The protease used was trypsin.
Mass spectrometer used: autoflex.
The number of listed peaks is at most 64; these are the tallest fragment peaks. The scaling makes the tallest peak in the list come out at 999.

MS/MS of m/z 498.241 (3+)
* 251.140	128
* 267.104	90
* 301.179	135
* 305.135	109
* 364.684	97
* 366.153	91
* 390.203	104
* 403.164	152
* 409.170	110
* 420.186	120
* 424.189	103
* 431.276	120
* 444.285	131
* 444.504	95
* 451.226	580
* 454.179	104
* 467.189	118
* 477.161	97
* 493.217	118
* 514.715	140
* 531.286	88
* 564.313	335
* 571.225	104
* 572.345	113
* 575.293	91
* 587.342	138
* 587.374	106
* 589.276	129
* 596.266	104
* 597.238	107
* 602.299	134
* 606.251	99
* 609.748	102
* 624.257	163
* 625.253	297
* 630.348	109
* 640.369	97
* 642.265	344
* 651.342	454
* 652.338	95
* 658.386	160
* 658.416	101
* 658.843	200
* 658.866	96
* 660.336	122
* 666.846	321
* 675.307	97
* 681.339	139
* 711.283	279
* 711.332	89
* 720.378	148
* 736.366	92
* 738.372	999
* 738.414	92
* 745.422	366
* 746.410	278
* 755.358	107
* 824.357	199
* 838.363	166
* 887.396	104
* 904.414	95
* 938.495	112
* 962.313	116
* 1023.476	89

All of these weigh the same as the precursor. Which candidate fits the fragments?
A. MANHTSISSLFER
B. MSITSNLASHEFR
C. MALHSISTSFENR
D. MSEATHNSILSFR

A; MANHTSISSLFER. In terms of matched b and y ions, the counts are 9 for A, 2 for B, 2 for C and 1 for D.

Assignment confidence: confident, 99%
Assignments:
  390.203 internal LFE
  424.189 internal ANHT
  451.226 y3
  454.179 b4
  564.313 y4
  624.257 b6-H2O
  642.265 b6
  651.342 y5
  681.339 y12^2
  720.378 y6-H2O
  738.372 y6
  755.358 b7
  824.357 b8-H2O
  938.495 y8